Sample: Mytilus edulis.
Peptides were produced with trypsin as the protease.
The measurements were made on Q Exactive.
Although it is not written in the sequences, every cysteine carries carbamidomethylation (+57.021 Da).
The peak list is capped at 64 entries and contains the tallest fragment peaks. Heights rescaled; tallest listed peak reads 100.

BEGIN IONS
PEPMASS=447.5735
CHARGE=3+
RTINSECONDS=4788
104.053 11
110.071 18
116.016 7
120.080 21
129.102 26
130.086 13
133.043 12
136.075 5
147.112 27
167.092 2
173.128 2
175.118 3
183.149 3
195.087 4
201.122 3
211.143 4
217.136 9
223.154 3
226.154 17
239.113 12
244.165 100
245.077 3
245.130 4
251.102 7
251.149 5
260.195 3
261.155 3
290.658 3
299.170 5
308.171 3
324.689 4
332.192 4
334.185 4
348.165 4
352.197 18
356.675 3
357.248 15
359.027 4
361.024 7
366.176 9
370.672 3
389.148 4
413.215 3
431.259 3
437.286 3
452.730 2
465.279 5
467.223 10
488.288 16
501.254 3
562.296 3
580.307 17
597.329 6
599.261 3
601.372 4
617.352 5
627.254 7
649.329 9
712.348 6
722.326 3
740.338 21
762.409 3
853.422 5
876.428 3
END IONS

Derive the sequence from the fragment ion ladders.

Neutral precursor mass: 1339.699 Da, from m/z 447.5735 at charge 3+.

y series (read from the C-terminus; start 19.018, water plus a proton):
y1 147.112: +128.094 = K
y2 244.165: +97.053 = P
y3 357.248: +113.083 = L/I
y4 488.288: +131.040 = M
y5 601.372: +113.084 = L/I
y7 876.428: +275.056 = a gap (could be C(+57.02) + D, in either order)
What remains between the final y ion and the whole peptide (MH+)? 464.28 = a gap that this step does not resolve

Reading from the N-terminal end, the b series starts at a proton (1.007):
b(n) 352.197: +351.190 = a gap that this step does not resolve
b(n) 465.279: +113.082 = L/I
b(n) 580.307: +115.028 = D
b(n) 740.338: +160.031 = C(+57.02)
b(n) 853.422: +113.084 = L/I

Result: (351.190 Da)LDCLMLPK, incomplete where a mass is shown. Mass does not tell L from I, so L stands for either.

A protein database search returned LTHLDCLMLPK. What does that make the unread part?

LTH weighs 351.191, for the gap of 351.190.
Peptide mass: 1339.699 Da (calculated).

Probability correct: 99%
Fragment ions: 104.053 is imm M; 110.071 is imm H; 129.102 is y1-H2O+; 130.086 is y1-NH3+; 133.043 is imm C(cam); 147.112 is y1+; 183.149 is internal-LP-CO; 211.143 is internal-LP; 217.136 is internal-LM-CO; 223.154 is internal-HL-CO; 226.154 is y2-H2O+; 239.113 is internal-TH; 244.165 is y2+; 245.130 is internal-LM; 251.149 is internal-HL; 290.658 is b5++; 334.185 is b3-H2O+; 352.197 is b3+; 357.248 is y3+; 366.176 is internal-HLD; 370.672 is b6++; 389.148 is internal-LDC; 437.286 is a4+; 465.279 is b4+; 467.223 is internal-THLD; 488.288 is y4+; 562.296 is b5-H2O+; 580.307 is b5+; 601.372 is y5+; 722.326 is b6-H2O+; 740.338 is b6+; 853.422 is b7+; 876.428 is y7+